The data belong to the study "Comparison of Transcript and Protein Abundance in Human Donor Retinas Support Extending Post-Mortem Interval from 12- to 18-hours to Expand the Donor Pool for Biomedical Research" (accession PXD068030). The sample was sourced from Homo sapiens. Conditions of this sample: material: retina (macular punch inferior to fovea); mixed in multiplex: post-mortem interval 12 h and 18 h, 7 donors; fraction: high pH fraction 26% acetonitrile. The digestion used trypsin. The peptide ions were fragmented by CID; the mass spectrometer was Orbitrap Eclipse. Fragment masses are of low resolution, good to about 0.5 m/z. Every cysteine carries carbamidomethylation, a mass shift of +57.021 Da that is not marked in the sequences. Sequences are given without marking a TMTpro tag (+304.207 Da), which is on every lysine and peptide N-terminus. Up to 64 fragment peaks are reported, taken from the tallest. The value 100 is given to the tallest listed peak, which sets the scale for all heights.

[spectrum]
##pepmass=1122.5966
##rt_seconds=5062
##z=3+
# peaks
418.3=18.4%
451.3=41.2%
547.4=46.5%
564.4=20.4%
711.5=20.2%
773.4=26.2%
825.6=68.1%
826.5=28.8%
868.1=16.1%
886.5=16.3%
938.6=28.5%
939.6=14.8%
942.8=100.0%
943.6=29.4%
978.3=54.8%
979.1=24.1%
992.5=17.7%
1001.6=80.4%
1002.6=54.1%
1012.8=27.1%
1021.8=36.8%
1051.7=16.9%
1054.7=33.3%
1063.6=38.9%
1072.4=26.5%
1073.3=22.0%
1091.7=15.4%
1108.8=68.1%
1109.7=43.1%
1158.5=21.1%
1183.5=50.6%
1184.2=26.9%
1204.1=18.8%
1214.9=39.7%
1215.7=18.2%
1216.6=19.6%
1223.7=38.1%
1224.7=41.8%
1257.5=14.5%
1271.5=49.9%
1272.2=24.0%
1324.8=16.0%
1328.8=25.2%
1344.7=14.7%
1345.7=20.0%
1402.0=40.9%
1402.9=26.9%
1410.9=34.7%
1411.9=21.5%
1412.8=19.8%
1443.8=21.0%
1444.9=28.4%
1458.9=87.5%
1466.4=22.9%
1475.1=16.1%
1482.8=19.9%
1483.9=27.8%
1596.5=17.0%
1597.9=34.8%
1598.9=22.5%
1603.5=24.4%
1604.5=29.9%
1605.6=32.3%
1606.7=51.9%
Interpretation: IEPELDGSAQVTSHDASTN[Deamidated]GLINFIK
Confidence in the match: very likely
Chemical formula: C135[13C]14H239N33[15N]4O50
Mass error: +1.0 ppm
Intensity explained: 63%
Bonds covered: 21 of 25
Protein's organism: Homo sapiens
Measured neutral mass: 3364.768 Da
Residues whose order the peaks leave open: P3-E4, G7-A9, T12-S13
Assignments: 942.8 is b15++, 1001.6 is b6+, 825.6 is y4+, 1108.8 is y7+, 978.3 is b16++, 1002.6 is b6+ M+1, 1183.5 is y20++, 1271.5 is b22++, 547.4 is b2+, 1109.7 is y7+ M+1, 451.3 is y1+, 1402.0 is b24++, 1214.9 is b21++, 1223.7 is y8+, 1021.8 is b17++, 1597.9 is y12+, 826.5 is y4+ M+1, 938.6 is y5+, 1072.4 is b18++, 773.4 is b4+, 1598.9 is y12+ M+1, 1411.9 is y10+, 1158.5 is b20++, 1443.8 is b11+, 564.4 is y2+, 711.5 is y3+, 1482.8 is y11+, 1412.8 is y10+ M+1, 1216.6 is b9+, 418.3 is b1+, 1051.7 is y6+, 886.5 is b5+, 868.1 is y13++, 1475.1 is y25++, 1324.8 is y9+, 1091.7 is y7-NH3+, 939.6 is y5+ M+1, 1344.7 is b10+